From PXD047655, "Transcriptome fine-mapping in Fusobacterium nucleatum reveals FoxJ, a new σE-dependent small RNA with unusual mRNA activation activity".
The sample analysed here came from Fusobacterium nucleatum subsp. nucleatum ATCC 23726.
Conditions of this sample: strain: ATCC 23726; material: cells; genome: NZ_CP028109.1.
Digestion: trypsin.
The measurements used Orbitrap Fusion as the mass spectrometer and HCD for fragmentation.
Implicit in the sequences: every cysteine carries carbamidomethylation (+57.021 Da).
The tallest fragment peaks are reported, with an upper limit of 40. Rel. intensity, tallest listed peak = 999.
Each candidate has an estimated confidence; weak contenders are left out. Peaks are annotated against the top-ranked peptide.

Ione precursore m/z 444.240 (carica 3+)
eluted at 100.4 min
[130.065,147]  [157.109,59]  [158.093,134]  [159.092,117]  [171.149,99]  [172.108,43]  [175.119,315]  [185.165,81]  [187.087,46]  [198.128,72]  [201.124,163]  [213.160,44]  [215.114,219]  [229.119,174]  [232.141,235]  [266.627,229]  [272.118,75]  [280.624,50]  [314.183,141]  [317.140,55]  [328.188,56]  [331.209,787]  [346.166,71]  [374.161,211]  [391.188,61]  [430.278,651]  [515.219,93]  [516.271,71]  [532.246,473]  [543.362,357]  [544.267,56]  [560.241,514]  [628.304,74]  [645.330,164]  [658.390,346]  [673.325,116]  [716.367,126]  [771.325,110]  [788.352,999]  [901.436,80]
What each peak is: 175.12 y1 +R, 232.14 y2 +G, 331.21 y3 +V, 430.28 y4 +V, 543.36 y5 +L, 658.39 y6 +D, 317.14 b2 +RC, 374.16 b3 +G, 560.24 b4 +W, 280.62 b4^2, 673.33 b5 +L, 788.35 b6 +D, 901.44 b7 +L, 157.11 y1-18, 158.09 y1-17, 215.11 y2-17, 314.18 y3-17, 771.33 b6-17, 346.17 a3, 532.25 a4, 645.33 a5, 185.17 LV-28 internal, 201.12 LD-28 internal, 213.16 LV internal, 229.12 LD internal, 328.19 DLV internal, 159.09 immonium W
Likeliest peptide: RCGWLDLVVGR, probability 99%
Calculated mass: 1329.6976 Da
Intensity explained: 85%
Bonds covered: 9 of 10
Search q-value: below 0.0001
Protein: Adenylosuccinate synthetase (purA, O68581)
Residues: 304-314
Species: Fusobacterium nucleatum
Neutral mass: 1329.698 Da